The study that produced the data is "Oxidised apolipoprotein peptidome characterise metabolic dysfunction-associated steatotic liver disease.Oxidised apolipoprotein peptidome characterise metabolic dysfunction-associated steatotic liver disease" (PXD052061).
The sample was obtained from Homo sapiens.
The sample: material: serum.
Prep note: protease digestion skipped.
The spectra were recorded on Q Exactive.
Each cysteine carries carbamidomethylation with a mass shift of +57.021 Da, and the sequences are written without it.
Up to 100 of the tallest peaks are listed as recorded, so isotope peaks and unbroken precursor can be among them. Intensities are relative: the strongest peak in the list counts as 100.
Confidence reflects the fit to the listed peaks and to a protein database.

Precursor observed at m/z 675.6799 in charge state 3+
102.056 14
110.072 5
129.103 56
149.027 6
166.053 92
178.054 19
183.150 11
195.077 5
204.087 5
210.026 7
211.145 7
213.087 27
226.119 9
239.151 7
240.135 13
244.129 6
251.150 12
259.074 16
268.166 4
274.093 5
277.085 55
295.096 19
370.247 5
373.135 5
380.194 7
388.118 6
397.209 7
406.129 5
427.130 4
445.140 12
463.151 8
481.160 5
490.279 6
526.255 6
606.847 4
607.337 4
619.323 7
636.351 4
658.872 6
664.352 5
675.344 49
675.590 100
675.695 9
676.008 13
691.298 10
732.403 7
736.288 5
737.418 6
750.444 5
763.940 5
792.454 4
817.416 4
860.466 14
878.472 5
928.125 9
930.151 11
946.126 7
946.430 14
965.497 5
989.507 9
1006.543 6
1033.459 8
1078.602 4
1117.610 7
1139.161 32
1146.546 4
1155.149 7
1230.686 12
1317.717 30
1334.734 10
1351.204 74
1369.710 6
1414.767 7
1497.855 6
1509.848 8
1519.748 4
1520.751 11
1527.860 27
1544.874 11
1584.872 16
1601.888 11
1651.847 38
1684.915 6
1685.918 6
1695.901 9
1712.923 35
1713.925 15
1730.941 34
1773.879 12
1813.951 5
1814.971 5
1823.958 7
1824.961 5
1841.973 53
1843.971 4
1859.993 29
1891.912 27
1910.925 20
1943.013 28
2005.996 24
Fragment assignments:
immonium E: 102.056
immonium H: 110.072
y1: 166.053
int. PL-CO: 183.150
int. PL: 211.145
b2-H2O: 239.151
b2-NH3: 240.135
int. LH: 251.150
int. PLG: 268.166
y2-H2O: 277.085
y2: 295.096
b3: 370.247
int. LHE: 380.194
int. PLGE: 397.209
y3-H2O: 406.129
y4-H2O: 463.151
y4: 481.160
b4-NH3: 490.279
int. PLGEE: 526.255
b5-NH3: 619.323
b5: 636.351
b11-H2O++: 658.872
y6: 691.298
b6-NH3: 732.403
b13-H2O++: 763.940
b14-H2O++: 792.454
b7-NH3: 860.466
b8-NH3: 989.507
b8: 1006.543
b9-NH3: 1117.610
b10-NH3: 1230.686
b11-NH3: 1317.717
b11: 1334.734
b12-NH3: 1414.767
b13-NH3: 1527.860
b13: 1544.874
b14-NH3: 1584.872
b14: 1601.888
b15-H2O: 1712.923
b15-H2O isotope: 1713.925
b15: 1730.941
b16-H2O: 1841.973
b16: 1859.993
Proposed peptide: QKLHELQEKLSPLGEEM[Oxidation]
Confidence: 99%
Mods: oxidation on M17
Formula: C87H145N23O30S
Calculated mass: 2024.0248 Da
Backbone bonds with an ion: 8 of 16
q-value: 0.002
Observed mass: 2024.018 Da